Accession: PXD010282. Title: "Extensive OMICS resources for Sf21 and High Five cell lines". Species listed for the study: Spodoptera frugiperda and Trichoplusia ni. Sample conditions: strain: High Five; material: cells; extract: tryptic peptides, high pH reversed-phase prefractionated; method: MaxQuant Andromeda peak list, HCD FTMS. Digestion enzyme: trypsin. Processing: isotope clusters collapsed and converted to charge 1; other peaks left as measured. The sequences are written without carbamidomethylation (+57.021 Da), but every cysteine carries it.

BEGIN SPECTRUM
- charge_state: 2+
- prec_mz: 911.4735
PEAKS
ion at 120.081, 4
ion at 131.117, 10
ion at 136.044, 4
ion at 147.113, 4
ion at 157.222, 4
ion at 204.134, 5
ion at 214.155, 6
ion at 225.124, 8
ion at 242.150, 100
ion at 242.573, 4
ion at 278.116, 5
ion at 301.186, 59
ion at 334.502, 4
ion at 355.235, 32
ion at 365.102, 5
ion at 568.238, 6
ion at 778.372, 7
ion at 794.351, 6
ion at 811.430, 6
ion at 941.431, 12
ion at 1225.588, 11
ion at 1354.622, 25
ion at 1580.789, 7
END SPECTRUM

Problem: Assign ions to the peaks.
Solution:
147.113 → y1
204.134 → y2
301.186 → y3
778.372 → y7
941.431 → y8
1225.588 → y11
1354.622 → y12
1580.789 → y14
242.150 → b2
355.235 → b3
225.124 → b2-NH3
214.155 → a2
120.081 → imm F

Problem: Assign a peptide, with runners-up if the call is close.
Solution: {"IQLLEGNIYNFSEPGK": "almost certain, 99%"}

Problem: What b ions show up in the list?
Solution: b2 and b3.

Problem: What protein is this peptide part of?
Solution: Uncharacterized protein LOC113498456 (LOC113498456, A0A7E5W1U3, Trichoplusia ni), residues 200 to 215.